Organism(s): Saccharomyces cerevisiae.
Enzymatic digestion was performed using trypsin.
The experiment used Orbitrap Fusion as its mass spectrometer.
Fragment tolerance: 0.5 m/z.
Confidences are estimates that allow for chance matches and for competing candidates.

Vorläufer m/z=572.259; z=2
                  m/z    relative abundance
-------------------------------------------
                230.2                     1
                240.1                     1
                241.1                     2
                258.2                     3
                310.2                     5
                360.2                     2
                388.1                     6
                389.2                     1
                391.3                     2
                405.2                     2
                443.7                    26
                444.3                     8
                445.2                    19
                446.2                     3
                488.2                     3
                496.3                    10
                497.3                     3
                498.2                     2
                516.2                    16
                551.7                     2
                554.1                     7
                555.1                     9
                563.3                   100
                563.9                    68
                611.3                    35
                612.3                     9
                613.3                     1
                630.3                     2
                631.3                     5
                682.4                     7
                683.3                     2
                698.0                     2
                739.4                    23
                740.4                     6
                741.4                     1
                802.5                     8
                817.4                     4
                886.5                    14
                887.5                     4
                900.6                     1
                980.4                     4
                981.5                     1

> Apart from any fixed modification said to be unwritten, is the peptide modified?
Modifications to report: none.

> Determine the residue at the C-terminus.
Lysine, K.

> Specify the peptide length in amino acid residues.
Residues: 9.

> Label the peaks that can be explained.
y2+ +YK: 310.2
y3+ +W: 496.3
y4+ +D: 611.3
y5+ +A: 682.4
y6+ +G: 739.4
y7+ +F: 886.5
y7++: 443.7
b2+ +QE: 258.2
b3+ +F: 405.2
b2-NH3+: 241.1
b3-NH3+: 388.1
b4-NH3+: 445.2
b5-NH3+: 516.2
b6-H2O+: 630.3
b6-NH3+: 631.3
b7-NH3+: 817.4
b8-NH3+: 980.4
a2+: 230.2
parent-H2O++: 563.3
b3-NH3+ isotope: 389.2
b4-NH3+ isotope: 446.2
y3+ isotope: 497.3
y4+ isotope: 612.3
y5+ isotope: 683.3
y6+ isotope: 740.4
y7+ isotope: 887.5
b8-NH3+ isotope: 981.5

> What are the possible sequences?
QEFGADWYK (confidence 0.99)